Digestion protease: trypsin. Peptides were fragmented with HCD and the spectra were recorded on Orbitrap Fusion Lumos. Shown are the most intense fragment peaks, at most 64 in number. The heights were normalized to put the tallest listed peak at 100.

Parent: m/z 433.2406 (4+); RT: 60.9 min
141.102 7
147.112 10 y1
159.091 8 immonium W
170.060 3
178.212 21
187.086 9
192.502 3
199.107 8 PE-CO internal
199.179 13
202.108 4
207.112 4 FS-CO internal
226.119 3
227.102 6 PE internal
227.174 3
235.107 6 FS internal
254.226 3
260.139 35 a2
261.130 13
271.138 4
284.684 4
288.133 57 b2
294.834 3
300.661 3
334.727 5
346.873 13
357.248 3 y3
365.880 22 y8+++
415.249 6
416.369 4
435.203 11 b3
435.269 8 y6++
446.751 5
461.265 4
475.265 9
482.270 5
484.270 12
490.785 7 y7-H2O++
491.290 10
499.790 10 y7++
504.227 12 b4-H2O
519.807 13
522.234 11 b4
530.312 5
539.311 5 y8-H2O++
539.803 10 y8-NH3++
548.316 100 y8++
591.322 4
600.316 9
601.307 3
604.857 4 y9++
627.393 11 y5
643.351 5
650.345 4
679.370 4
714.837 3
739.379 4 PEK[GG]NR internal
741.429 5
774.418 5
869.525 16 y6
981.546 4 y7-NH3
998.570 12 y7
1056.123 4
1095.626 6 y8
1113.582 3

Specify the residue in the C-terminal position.
It is lysine (K).

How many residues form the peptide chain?
A total of 13 residues.

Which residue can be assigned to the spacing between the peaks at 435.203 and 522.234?
Gap of 87.031 observed, consistent with residue mass 87.032 for serine (S).

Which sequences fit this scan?
TWFSIPEK[GG]NRPLK (very high, 99%)

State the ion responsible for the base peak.
m/z 548.316, ion y8++, the last 8 residues (PEKNRPLK), charge 2+.